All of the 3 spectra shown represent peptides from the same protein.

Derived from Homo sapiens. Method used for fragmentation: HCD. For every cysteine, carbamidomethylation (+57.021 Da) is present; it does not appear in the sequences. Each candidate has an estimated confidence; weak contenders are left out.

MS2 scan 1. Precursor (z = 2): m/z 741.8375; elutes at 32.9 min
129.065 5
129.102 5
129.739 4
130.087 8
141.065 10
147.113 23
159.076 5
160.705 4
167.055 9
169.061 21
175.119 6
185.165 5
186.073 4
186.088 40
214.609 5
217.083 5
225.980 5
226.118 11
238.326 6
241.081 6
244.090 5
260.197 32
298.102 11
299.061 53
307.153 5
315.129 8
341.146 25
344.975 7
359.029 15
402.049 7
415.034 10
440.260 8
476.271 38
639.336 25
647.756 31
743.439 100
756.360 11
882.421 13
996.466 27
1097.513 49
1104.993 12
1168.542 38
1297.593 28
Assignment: GQEATNNEYSEIK - 0.99
Labelled peaks:
1097.513 → y9
186.088 → b2
1168.542 → y10
476.271 → y4
260.197 → y2
1297.593 → y11
996.466 → y8
639.336 → y5
147.113 → y1
169.061 → b2-NH3
882.421 → y7
298.102 → b3-NH3
315.129 → b3
130.087 → y1-NH3
129.102 → y1-H2O
217.083 → int(SE)

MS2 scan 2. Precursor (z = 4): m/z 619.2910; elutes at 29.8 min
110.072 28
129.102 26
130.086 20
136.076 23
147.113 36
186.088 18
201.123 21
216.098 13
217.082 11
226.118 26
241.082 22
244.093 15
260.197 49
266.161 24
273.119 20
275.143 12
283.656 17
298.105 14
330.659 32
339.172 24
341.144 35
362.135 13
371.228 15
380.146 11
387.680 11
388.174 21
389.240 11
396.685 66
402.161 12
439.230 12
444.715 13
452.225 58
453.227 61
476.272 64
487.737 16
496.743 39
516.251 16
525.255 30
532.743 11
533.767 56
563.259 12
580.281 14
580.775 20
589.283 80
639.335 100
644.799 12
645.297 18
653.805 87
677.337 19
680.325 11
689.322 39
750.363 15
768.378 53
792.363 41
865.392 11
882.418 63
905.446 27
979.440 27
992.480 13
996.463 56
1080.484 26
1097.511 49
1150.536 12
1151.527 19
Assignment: HKGEPQDLSGQEATNNEYSEIK - 0.99
Labelled peaks:
639.335 → y5
653.805 → b12 2+
589.283 → b11 2+
396.685 → b7 2+
476.272 → y4
882.418 → y7
453.227 → b8 2+
452.225 → b4
996.463 → y8
768.378 → y6
1097.511 → y9
260.197 → y2
792.363 → b7
496.743 → b9 2+
689.322 → b13 2+
147.113 → y1
341.144 → int(PQD)
330.659 → b6-NH3 2+
525.255 → b10 2+
110.072 → imm H
979.440 → y8-NH3
905.446 → b8
129.102 → y1-H2O
226.118 → int(PQ)
1080.484 → y9-NH3
339.172 → b6 2+
266.161 → b2
136.076 → imm Y
201.123 → int(LS)
388.174 → b7-NH3 2+
273.119 → int(SGQ)
580.775 → b11-NH3 2+
130.086 → y1-NH3
1151.527 → y10-NH3
677.337 → b6
186.088 → int(GQ)
645.297 → b12-NH3 2+
516.251 → b10-H2O 2+
487.737 → b9-H2O 2+
244.093 → int(QD)
371.228 → y3-H2O
750.363 → y6-H2O
580.281 → b11-H2O 2+
992.480 → b9
362.135 → int(EYS-H2O)
216.098 → int(TN)
444.715 → b8-NH3 2+
644.799 → b12-H2O 2+
402.161 → int(SGQE)
1150.536 → y10-H2O
275.143 → b5 2+
387.680 → b7-H2O 2+
680.325 → b13-H2O 2+
380.146 → int(EYS)
865.392 → y7-NH3
217.082 → int(SE)
389.240 → y3

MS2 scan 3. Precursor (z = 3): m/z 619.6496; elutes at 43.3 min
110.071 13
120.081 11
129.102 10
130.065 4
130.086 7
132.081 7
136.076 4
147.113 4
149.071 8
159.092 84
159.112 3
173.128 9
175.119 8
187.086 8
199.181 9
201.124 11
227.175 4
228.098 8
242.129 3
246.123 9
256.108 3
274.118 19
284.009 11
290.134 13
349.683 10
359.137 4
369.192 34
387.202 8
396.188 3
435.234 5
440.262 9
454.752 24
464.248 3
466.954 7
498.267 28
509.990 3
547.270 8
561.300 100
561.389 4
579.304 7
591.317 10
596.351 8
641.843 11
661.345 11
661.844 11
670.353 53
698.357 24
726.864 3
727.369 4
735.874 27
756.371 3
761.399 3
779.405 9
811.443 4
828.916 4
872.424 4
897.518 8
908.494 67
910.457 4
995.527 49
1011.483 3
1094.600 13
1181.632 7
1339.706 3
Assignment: ISWMGTSVSPLHPSTTR - 0.99
Labelled peaks:
561.300 → y5
159.092 → imm W
908.494 → y8
670.353 → y13 2+
995.527 → y9
369.192 → b3-H2O
498.267 → y9 2+
735.874 → y14 2+
698.357 → y6
454.752 → y8 2+
274.118 → int(SW)
290.134 → int(STT)
1094.600 → y10
110.071 → imm H
641.843 → y12 2+
661.345 → y13-H2O 2+
661.844 → y13-NH3 2+
201.124 → b2
349.683 → y6 2+
591.317 → y11 2+
246.123 → int(SW-CO)
173.128 → a2
387.202 → b3
175.119 → y1
1181.632 → y11
435.234 → int(SPLH)
872.424 → y16 2+
828.916 → y15 2+
811.443 → y7
727.369 → y14-H2O 2+ 13C
726.864 → y14-H2O 2+
464.248 → y4
256.108 → int(SW-H2O)
1339.706 → y13

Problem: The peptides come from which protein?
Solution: Sialic acid-binding Ig-like lectin 7 (SIGLEC7, Q9Y286).

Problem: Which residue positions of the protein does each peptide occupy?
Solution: ISWMGTSVSPLHPSTTR (182-198), HKGEPQDLSGQEATNNEYSEIK (443-464), GQEATNNEYSEIK (452-464).

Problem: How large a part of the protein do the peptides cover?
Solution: A total of 39 of 467 residues (8%).